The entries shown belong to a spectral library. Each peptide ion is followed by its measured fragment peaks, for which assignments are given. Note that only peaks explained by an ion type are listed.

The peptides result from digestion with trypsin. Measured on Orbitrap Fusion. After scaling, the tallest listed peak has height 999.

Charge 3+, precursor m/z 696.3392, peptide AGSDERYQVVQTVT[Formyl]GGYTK
173.128|67 = int TV-CO
201.123|66 = int TV
228.134|95 = int QV
248.160|92 = y2
445.194|170 = b8-H2O 2+
454.199|380 = b8 2+
482.740|201 = y9-H2O 2+
494.727|89 = b9-H2O 2+
495.224|99 = b9-NH3 2+
503.733|426 = b9 2+
525.267|124 = y5
532.771|53 = y10-NH3 2+
553.265|87 = b10 2+
616.273|90 = b6
617.294|58 = b11 2+
636.300|347 = y6-H2O
654.310|321 = y6
658.818|85 = b12-H2O 2+
667.823|114 = b12 2+
753.376|417 = y7
779.332|125 = b7
854.424|932 = y8
879.395|97 = a8
907.389|648 = b8
936.451|76 = y16 2+
964.477|181 = y9-H2O
965.459|533 = y9-NH3
978.461|250 = a9
979.977|106 = y17 2+
980.476|144 = y17 2+ 13C
982.482|790 = y9
989.439|54 = b9-NH3
999.972|58 = y18-NH3 2+
1006.456|999 = b9
1064.523|63 = y10-NH3
1077.523|114 = a10
1081.550|267 = y10
1105.524|427 = b10
1233.577|84 = b11
Conf.: 0.90

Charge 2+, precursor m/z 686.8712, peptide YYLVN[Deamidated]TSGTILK
129.102|77 = y1-H2O
130.086|21 = y1-NH3
136.075|432 = Imm-Y
147.112|41 = y1
185.164|101 = int LV-CO
213.159|45 = int LV
249.159|50 = int YL-CO
260.196|37 = y2
277.154|61 = int YL
299.139|999 = a2
327.133|918 = b2
373.281|31 = y3
376.226|25 = int YLV
440.218|365 = b3
531.350|32 = y5
618.383|93 = y6
719.429|179 = y7
816.442|43 = y8-H2O
834.456|943 = y8
915.510|46 = y9-H2O
933.524|648 = y9
1028.596|26 = y10-H2O
1046.607|474 = y10
1209.668|40 = y11
Conf.: 0.99